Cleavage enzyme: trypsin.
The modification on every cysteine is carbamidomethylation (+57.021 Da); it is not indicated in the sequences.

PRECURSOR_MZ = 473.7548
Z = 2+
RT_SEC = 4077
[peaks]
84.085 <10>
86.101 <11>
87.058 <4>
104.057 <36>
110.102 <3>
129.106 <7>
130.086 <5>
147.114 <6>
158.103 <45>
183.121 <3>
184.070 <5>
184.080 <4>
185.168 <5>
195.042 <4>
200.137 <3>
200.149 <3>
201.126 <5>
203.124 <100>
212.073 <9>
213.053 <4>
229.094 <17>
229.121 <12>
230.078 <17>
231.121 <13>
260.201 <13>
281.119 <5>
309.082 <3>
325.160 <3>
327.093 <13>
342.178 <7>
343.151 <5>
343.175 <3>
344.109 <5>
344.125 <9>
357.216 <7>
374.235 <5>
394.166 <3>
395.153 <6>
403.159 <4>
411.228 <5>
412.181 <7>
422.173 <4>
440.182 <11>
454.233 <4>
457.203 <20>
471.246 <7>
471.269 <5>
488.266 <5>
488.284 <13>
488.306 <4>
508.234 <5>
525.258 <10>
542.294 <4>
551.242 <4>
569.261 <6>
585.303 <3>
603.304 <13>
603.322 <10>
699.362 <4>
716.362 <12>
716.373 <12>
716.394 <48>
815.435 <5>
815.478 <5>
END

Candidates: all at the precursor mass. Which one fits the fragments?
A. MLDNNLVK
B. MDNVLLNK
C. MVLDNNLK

Candidate C: MVLDNNLK. Tally of matched b and y ions: 2 for A, 3 for B and 8 for C.

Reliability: 99%
Fragment assignments: {"203.124": "a2+", "716.394": "y6+", "457.203": "internal LDNN", "603.304": "y5+", "231.121": "b2+", "488.284": "y4+", "260.201": "y2+", "357.216": "y3-NH3+", "342.178": "internal NNL", "147.114": "y1+", "374.235": "y3+", "815.478": "y7+", "130.086": "y1-NH3+", "699.362": "y6-NH3+", "585.303": "y5-H2O+"}